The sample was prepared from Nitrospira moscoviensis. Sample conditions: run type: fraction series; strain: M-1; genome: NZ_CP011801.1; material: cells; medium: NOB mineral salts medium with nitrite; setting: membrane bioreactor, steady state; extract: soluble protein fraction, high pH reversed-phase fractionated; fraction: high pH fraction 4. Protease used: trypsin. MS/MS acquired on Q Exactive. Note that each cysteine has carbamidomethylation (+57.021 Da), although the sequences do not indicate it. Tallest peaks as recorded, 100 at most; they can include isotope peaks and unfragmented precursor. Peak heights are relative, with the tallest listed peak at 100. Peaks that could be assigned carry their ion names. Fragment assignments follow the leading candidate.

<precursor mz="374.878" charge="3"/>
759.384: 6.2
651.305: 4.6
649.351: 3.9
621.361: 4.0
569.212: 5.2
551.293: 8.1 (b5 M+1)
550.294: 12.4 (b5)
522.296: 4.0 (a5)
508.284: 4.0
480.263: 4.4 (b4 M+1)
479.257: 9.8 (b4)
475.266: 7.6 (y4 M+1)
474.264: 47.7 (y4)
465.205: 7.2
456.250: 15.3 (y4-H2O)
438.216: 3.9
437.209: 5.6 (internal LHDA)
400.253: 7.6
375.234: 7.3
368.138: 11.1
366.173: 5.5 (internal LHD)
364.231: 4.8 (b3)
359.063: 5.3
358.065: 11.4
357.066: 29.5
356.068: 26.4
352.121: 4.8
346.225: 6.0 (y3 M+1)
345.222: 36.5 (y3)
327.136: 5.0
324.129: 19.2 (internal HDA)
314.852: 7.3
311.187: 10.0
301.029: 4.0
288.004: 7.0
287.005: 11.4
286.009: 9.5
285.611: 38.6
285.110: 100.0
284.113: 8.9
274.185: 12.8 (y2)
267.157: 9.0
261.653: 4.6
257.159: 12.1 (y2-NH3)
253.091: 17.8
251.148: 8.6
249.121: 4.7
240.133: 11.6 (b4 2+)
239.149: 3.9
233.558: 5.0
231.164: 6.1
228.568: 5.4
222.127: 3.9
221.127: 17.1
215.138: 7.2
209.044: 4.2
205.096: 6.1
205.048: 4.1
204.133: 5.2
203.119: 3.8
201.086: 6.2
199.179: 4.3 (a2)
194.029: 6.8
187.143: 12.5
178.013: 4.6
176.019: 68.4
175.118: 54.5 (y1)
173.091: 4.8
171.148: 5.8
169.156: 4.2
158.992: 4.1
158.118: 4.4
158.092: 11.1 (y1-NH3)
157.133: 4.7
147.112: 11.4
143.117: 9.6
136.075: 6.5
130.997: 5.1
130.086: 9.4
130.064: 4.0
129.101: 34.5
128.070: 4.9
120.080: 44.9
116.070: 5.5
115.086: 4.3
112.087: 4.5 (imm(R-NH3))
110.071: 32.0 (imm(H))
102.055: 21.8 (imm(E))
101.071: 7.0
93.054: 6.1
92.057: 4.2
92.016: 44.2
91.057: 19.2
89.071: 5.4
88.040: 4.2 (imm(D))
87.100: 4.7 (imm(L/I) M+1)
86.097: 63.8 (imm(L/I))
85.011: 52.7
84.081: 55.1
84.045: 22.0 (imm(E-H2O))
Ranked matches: {"LLHDAVEAVR": "firm"}
Modifications: none | Theoretical neutral mass: 1121.6193 Da | Measured neutral mass: 1121.612 Da | Stretches of unproven order: L1-H3